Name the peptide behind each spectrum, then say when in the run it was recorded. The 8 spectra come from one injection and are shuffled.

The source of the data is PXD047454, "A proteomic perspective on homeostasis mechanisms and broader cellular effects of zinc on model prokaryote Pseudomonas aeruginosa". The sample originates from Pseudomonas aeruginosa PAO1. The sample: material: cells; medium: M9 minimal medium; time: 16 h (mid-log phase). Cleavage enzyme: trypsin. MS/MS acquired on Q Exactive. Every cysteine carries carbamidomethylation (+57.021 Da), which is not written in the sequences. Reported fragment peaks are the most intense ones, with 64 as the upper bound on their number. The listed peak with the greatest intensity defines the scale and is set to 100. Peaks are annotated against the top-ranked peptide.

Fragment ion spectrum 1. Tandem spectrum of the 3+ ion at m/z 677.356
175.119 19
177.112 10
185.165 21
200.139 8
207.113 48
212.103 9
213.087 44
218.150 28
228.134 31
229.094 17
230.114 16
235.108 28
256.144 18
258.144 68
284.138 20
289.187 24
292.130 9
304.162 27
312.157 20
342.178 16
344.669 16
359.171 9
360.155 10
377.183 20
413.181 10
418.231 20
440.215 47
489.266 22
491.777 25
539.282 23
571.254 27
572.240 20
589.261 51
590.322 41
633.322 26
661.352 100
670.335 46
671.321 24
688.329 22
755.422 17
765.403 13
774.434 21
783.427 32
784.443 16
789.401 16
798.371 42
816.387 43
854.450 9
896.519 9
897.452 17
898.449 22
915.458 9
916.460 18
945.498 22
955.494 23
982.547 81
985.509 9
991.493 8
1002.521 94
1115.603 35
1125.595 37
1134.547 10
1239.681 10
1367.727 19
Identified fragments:
y2 +AK	218.150
y3 +A	289.187
y4 +E	418.231
y5 +A	489.266
y7 +AT	661.352
y8 +I	774.434
y10 +GN	945.498
y11 +G	1002.521
y12 +I	1115.603
b2 +QT	230.114
b3 +F	377.183
b5 +PD	589.261
b6 +V	688.329
b7 +Q	816.387
b8 +V	915.458
y2-H2O	200.139
b2-H2O	212.103
b2-NH3	213.087
b3-H2O	359.171
b3-NH3	360.155
b5-H2O	571.254
b5-NH3	572.240
b7-H2O	798.371
b8-H2O	897.452
int. VQ	228.134
int. GGN	229.094
int. PDV	312.157
int. IGGN	342.178
int. PDVQ	440.215
int. PDVQV	539.282
Candidate sequences:
1. QTFPDVQVIGGNIATAEAAK: near certain
Another precursor seems to contribute: YAGSPWELGLAETHQTLR/3 at m/z 677.01, with y1 175.119, b2 235.108, b3 292.130, y8 955.494, y10 1125.595, y12 1367.727
Retention time: 148.2 min

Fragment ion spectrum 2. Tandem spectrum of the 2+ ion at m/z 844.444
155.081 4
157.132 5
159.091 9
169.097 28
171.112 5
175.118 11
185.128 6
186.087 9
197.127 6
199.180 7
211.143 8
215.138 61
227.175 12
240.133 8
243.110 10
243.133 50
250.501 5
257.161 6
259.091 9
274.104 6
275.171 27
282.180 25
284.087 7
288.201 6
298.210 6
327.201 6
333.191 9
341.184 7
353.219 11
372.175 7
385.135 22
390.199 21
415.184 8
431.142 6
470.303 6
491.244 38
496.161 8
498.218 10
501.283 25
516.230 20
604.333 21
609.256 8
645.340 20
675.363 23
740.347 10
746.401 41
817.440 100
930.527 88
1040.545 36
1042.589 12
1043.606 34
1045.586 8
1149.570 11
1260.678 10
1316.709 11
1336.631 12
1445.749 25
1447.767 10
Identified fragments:
y3 +GAK	275.171
y4 +D	390.199
y5 +T	491.244
y6 +I	604.333
y7 +A	675.363
y8 +A	746.401
y9 +A	817.440
y10 +I	930.527
y11 +L	1043.606
y14 +GDT	1316.709
y15 +E	1445.749
b2 +LE	243.133
b3 +E	372.175
y3-H2O	257.161
b7-H2O	740.347
a2	215.138
int. IA-CO	157.132
int. IA	185.128
int. LI-CO	199.180
int. LI	227.175
int. EE	259.091
int. GDT	274.104
int. LIA	298.210
int. IAAA	327.201
int. EEGD	431.142
Candidate sequences:
1. LEEGDTLIAAAITDGAK: near certain
Retention time: 150.0 min

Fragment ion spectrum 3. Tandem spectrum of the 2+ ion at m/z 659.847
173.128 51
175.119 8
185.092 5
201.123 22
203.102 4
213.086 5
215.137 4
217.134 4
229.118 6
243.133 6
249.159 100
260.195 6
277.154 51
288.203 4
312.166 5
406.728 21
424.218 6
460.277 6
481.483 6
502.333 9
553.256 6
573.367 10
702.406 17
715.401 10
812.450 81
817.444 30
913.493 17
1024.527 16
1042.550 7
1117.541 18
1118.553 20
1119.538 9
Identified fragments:
y2 +LK	260.195
y4 +AE	460.277
y7 +PSA	715.401
y8 +P	812.450
y8(2+)	406.728
y9 +T	913.493
y10 +E	1042.550
b2 +YL	277.154
y10-H2O	1024.527
a2	249.159
int. PS	185.092
int. LE-CO	215.137
int. LE	243.133
int. PPSAA	424.218
int. PPSAAE	553.256
Candidate sequences:
1. YLETPPSAAELK: near certain
Retention time: 90.8 min

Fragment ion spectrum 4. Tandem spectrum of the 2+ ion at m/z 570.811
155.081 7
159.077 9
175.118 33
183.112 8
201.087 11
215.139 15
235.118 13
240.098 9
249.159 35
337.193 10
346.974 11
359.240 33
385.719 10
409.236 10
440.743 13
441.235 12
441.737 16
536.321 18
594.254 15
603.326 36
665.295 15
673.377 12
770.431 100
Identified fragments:
y1 +R	175.118
y4 +FIT	536.321
y5 +H	673.377
y5(2+)	337.193
y6 +P	770.431
y6(2+)	385.719
y7-H2O(2+)	440.743
y7-NH3(2+)	441.235
a2	215.139
int. PH	235.118
Candidate sequences:
1. LEQPHFITR: near certain
Retention time: 75.9 min

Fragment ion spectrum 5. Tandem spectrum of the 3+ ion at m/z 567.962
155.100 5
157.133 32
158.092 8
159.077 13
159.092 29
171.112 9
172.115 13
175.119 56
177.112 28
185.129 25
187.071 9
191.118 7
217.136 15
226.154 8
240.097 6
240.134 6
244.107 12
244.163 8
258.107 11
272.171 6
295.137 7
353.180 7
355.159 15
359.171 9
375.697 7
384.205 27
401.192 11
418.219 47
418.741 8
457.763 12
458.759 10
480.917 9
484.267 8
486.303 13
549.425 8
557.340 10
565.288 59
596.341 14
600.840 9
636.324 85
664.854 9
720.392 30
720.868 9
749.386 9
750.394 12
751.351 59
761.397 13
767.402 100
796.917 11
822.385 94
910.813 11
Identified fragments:
y1 +R	175.119
y3 +GW	418.219
y4 +F	565.288
y5 +A	636.324
y6 +D	751.351
y7 +A	822.385
b2 +KP	226.154
b5 +EQL	596.341
b7 +NG	767.402
b7(2+)	384.205
y1-NH3	158.092
y3-NH3	401.192
b7-H2O	749.386
int. IA-CO	157.133
int. AD-CO	159.077
int. GI	171.112
int. IA	185.129
int. AD	187.071
int. EQ-H2O	240.097
int. GW	244.107
int. EQ	258.107
int. PEQ	355.159
immonium W	159.092
Candidate sequences:
1. KPEQLNGIADAFGWR: near certain
Retention time: 154.7 min

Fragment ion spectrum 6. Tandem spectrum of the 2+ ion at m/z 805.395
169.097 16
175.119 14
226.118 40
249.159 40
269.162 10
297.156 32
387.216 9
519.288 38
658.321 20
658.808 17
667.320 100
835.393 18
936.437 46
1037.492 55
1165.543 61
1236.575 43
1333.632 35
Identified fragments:
y1 +R	175.119
y5	519.288
y8 +NSD	835.393
y9 +T	936.437
y10 +T	1037.492
y12 +GA	1165.543
y13 +A	1236.575
y14 +P	1333.632
y14(2+)	667.320
y14-H2O(2+)	658.321
y14-NH3(2+)	658.808
a2	249.159
int. PA	169.097
int. PAG	226.118
int. PAGA	297.156
Candidate sequences:
1. LYPAGATTNSDSGVTR: near certain
Retention time: 57.5 min

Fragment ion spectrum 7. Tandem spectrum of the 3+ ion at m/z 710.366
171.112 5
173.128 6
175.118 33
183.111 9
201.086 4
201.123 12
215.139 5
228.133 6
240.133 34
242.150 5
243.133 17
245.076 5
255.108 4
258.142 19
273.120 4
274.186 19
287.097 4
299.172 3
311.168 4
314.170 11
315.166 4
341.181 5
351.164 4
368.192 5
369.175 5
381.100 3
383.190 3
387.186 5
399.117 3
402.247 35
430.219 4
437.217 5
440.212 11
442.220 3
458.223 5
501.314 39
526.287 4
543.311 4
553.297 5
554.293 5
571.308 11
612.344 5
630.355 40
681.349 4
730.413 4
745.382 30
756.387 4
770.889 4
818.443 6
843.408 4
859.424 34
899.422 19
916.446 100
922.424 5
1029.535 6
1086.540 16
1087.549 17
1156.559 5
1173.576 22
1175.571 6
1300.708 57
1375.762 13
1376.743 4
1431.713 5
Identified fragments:
y1 +R	175.118
y2 +V	274.186
y3 +Q	402.247
y4 +V	501.314
y5 +E	630.355
y6 +D	745.382
y7 +N	859.424
y7(2+)	430.219
y8 +G	916.446
y9 +L	1029.535
y10 +G	1086.540
y11 +S	1173.576
b3 +GSL	258.142
b4 +E	387.186
b5 +A	458.223
b6 +L	571.308
b8 +QG	756.387
y5-H2O	612.344
y8-NH3	899.422
y11-NH3	1156.559
y15-H2O(2+)	770.889
b3-H2O	240.133
b4-H2O	369.175
b5-H2O	440.212
b6-H2O	553.297
b7-H2O	681.349
a6	543.311
int. GL	171.112
int. SL-CO	173.128
int. SL-H2O	183.111
int. EA	201.086
int. SL	201.123
int. LE-CO	215.139
int. VQ	228.133
int. LQ	242.150
int. LE	243.133
int. DE	245.076
int. QGS-H2O	255.108
int. QGS	273.120
int. GND	287.097
int. LQG	299.172
int. LEA	314.170
int. SGLG	315.166
y10 M+1	1087.549
Candidate sequences:
1. GSLEALQGSLSGLGNDEVQVR: near certain
Retention time: 150.6 min

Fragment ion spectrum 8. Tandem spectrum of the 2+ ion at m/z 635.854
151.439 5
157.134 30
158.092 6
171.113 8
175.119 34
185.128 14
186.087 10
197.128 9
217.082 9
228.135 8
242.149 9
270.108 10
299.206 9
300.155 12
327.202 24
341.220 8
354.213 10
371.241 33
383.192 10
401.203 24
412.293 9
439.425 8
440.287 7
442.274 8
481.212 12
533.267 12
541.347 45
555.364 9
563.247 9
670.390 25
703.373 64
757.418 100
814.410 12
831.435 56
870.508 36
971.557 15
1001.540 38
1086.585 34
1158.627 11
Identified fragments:
y1 +R	175.119
y3 +PV	371.241
y5 +GL	541.347
y6 +E	670.390
y7 +S	757.418
y8 +L	870.508
y9 +T	971.557
y10 +D	1086.585
b2 +LA	185.128
b3 +D	300.155
b4 +T	401.203
y1-NH3	158.092
y3-NH3	354.213
b4-H2O	383.192
a2	157.134
int. GL	171.113
int. PV	197.128
int. DT	217.082
Candidate sequences:
1. LADTLSEGLPVR: near certain
Retention time: 108.1 min